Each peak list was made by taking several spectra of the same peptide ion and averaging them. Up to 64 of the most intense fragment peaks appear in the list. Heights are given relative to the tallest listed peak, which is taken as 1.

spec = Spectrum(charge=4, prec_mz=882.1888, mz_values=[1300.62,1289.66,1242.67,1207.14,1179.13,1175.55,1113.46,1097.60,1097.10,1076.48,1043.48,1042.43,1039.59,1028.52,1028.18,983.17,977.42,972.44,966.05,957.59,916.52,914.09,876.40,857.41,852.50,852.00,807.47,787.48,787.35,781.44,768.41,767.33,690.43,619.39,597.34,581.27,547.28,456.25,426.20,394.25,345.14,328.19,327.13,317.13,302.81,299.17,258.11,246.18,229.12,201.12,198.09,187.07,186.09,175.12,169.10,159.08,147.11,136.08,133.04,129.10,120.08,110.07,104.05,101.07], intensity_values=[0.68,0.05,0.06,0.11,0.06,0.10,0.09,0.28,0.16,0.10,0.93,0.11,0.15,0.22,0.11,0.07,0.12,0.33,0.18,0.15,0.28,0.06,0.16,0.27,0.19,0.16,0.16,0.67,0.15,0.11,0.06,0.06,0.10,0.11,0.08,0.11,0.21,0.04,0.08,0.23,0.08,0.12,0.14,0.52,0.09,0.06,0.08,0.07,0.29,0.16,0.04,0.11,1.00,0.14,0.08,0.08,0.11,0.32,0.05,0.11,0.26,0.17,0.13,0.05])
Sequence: DAASVHGESGMAGYDFVEHNRQPLGIPAFLAIR
Reliability: firm
Chemical formula: C156H237N45O47S; Backbone bonds with an ion: 18 of 32
Annotation: {"787.48": "y7", "317.13": "GMAG internal", "136.08": "immonium Y", "1097.60": "y19^2+i", "916.52": "y16^2", "120.08": "immonium F", "394.25": "y7^2", "1028.52": "y28^3+i", "852.50": "y15^2+i", "966.05": "y17^2", "110.07": "immonium H", "1097.10": "y19^2", "852.00": "y15^2", "957.59": "y9", "1039.59": "y18^2", "175.12": "y1", "327.13": "b4-H2O", "104.05": "immonium M", "187.07": "b2", "1207.14": "y21^2", "1028.18": "y28^3", "581.27": "b6", "1042.43": "b11", "619.39": "y5", "690.43": "y6", "1113.46": "b12", "159.08": "a2", "345.14": "b4", "426.20": "b5-H2O", "258.11": "b3", "767.33": "b8", "1242.67": "y22^2", "101.07": "immonium Q"}

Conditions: Material from Escherichia coli was analysed. The peptide ions were fragmented by HCD.